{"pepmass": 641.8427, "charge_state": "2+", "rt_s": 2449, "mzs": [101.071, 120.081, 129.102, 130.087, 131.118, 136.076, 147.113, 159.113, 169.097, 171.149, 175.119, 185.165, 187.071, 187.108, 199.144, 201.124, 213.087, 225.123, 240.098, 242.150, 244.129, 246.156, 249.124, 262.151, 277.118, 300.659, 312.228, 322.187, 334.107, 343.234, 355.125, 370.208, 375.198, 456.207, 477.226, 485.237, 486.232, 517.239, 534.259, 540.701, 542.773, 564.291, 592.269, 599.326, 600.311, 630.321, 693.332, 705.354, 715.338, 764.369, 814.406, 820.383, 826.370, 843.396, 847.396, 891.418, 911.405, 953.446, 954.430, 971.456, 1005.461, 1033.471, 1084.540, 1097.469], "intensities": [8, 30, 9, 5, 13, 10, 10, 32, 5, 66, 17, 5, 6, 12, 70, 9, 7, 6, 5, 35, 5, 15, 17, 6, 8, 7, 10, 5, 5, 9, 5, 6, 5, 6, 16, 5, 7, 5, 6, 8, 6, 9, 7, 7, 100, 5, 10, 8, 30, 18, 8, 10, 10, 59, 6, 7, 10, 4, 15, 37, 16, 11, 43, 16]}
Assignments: {"101.071": "imm. Q", "171.149": "a_2", "175.119": "y_1", "199.144": "b_2", "213.087": "internal DP", "242.150": "internal LQ", "246.156": "y_2", "300.659": "y_5^2+", "312.228": "b_3", "370.208": "internal LQQ", "375.198": "y_3", "477.226": "y_8-H2O^2+", "485.237": "internal LQQD", "486.232": "y_8^2+", "534.259": "y_9-NH3^2+", "542.773": "y_9^2+", "600.311": "y_5", "715.338": "y_6", "826.370": "y_7-NH3", "843.396": "y_7", "953.446": "y_8-H2O", "954.430": "y_8-NH3", "971.456": "y_8", "1084.540": "y_9"}
Likeliest peptide: VVLQQDPQQ[Deamidated]AR, 95%; else VVLQQDPQ[Deamidated]QAR, 5%
Elemental formula: C54H91N17O19
Protein match: Periplakin (PPL, O60437)
Location: 1447-1457
Protein's organism: Homo sapiens
Stretches of unproven order: P7-Q8

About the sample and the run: In terms of species, the sample is from Homo sapiens. Conditions of this sample: material: saliva; clinical group: healthy; fraction: 4. The digestion used trypsin. Fragmentation was done with HCD.